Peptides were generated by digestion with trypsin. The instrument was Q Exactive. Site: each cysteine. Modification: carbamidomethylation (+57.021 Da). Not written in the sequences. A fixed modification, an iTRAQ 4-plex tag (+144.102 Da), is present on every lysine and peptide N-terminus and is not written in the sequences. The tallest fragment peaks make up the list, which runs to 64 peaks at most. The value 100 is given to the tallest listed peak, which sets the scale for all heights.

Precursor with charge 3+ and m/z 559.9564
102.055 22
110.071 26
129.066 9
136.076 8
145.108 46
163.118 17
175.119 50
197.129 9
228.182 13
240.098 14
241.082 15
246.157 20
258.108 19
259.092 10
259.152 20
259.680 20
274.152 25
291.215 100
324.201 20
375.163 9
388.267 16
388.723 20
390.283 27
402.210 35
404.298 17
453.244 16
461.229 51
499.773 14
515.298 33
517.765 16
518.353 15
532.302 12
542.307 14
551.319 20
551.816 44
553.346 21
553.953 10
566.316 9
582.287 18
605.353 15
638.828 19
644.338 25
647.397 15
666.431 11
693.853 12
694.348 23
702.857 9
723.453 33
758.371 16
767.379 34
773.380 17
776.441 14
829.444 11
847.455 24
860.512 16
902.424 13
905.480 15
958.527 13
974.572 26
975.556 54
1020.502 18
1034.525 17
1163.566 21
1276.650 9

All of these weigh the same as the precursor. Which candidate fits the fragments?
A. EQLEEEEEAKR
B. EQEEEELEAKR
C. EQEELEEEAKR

A, EQLEEEEEAKR. In terms of matched b and y ions, the counts are 22 for A, 10 for B and 16 for C.

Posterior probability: 99%
Peaks accounted for:
* 102.055 = imm(E)
* 145.108 = whole tag
* 175.119 = y1
* 246.157 = a1
* 259.680 = y3++
* 274.152 = b1
* 324.201 = y4++
* 388.723 = y5++
* 402.210 = b2
* 453.244 = y6++
* 515.298 = b3
* 517.765 = y7++
* 518.353 = y3
* 553.953 = p-H2O+++
* 582.287 = y8++
* 638.828 = y9++
* 644.338 = b4
* 647.397 = y4
* 693.853 = y10-H2O++
* 694.348 = y10-NH3++
* 702.857 = y10++
* 773.380 = b5
* 776.441 = y5
* 902.424 = b6
* 905.480 = y6
* 1034.525 = y7
* 1163.566 = y8
* 1276.650 = y9